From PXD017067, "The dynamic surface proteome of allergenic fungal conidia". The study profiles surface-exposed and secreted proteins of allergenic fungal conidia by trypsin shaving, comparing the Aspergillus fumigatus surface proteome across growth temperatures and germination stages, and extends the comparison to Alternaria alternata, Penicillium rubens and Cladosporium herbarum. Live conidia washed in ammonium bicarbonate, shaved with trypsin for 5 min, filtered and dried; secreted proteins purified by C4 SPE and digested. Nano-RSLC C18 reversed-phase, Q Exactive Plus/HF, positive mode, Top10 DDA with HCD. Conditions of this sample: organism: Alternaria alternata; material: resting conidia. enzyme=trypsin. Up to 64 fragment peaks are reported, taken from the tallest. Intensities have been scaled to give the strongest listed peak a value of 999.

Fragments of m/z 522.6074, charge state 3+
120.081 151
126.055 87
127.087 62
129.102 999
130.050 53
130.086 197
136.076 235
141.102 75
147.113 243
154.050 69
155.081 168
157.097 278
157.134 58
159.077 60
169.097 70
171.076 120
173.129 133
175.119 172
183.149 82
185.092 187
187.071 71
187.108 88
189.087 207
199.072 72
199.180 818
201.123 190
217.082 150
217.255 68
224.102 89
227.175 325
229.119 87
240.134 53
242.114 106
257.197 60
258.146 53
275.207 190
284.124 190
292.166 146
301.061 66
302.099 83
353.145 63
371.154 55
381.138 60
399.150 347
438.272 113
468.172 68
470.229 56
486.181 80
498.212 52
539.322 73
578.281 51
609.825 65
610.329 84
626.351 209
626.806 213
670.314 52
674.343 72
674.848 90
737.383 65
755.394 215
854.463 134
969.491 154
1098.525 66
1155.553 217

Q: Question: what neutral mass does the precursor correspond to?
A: Taking the proton mass 1.00728 off the m/z and then multiplying by 3 gives 1564.800 Da.

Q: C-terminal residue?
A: That is lysine (K).

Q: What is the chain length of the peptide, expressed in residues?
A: Its length is 14 residues.

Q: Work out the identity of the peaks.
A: [(147.113, "y1 +K"), (275.207, "y2 +K"), (438.272, "y3 +Y"), (539.322, "y4 +T"), (626.351, "y5 +S"), (755.394, "y6 +E"), (854.463, "y7 +V"), (969.491, "y8 +D"), (1098.525, "y9 +E"), (1155.553, "y10 +G"), (578.281, "y10^2"), (626.806, "y11^2 +P"), (227.175, "b2 +IL"), (129.102, "y1-18"), (130.086, "y1-17"), (257.197, "y2-18"), (737.383, "y6-18"), (199.180, "a2"), (224.102, "int. SPG-18"), (242.114, "int. SPG"), (284.124, "int. PGE"), (302.099, "int. GED"), (371.154, "int. SPGE"), (399.150, "int. PGED"), (136.076, "imm. Y")]

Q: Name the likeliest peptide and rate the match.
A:
  ILSPGEDVESTYKK	very high